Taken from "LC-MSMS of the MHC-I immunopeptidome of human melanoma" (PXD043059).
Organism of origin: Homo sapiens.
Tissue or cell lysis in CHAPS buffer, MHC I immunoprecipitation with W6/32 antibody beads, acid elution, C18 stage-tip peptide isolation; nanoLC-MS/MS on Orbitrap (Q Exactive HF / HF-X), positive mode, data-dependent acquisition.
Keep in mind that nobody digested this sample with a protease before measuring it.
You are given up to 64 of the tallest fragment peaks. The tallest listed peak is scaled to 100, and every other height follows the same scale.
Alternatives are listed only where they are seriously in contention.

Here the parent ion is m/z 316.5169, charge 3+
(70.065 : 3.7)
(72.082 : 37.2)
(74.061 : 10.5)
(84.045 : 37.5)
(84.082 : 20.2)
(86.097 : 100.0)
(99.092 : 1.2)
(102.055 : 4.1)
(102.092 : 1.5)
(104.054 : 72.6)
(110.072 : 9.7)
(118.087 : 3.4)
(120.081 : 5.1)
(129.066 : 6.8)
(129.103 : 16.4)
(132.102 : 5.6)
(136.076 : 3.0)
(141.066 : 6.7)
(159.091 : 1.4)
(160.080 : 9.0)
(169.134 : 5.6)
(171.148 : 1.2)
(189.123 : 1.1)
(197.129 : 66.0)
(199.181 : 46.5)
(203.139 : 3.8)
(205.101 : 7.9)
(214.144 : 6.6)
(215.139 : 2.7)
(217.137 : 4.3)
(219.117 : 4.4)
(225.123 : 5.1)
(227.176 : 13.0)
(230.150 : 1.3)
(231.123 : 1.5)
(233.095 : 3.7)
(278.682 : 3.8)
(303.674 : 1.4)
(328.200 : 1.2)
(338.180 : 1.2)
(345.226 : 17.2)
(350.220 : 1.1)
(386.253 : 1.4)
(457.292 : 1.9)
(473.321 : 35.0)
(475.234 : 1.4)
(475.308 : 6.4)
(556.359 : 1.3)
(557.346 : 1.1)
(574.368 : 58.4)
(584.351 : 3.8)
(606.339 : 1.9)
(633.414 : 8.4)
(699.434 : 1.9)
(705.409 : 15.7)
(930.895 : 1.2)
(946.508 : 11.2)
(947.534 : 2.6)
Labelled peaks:
mz,ion
118.087,y(1) +V
189.123,y(2) +A
345.226,y(3) +R
473.321,y(4) +K
574.368,y(5) +T
705.409,y(6) +M
328.200,y(3)-NH3
556.359,y(5)-H2O
557.346,y(5)-NH3
278.682,y(5)-H2O++
225.123,b(2)-H2O
102.055,a(1)
215.139,a(2)
947.534,precursor
205.101,MT-CO internal
230.150,TK internal
233.095,MT internal
386.253,TKR internal
457.292,TKRA internal
72.082,immonium V
74.061,immonium T
84.045,immonium E-H2O
84.082,immonium K-NH3
86.097,immonium L/I
104.054,immonium M
Shortlist:
* ELMTKRAV (near certain, 99%)
Modified residues: none; Molecular formula: C40H74N12O12S; Calculated monoisotopic mass: 946.5270 Da; Explained intensity: 63%; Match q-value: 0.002; Protein: Endosome-associated-trafficking regulator 1 (ENTR1, Q96C92); Residues: 332-339; Protein's organism: Homo sapiens; Observed mass: 946.529 Da; Residues the ladder does not order: E1-L2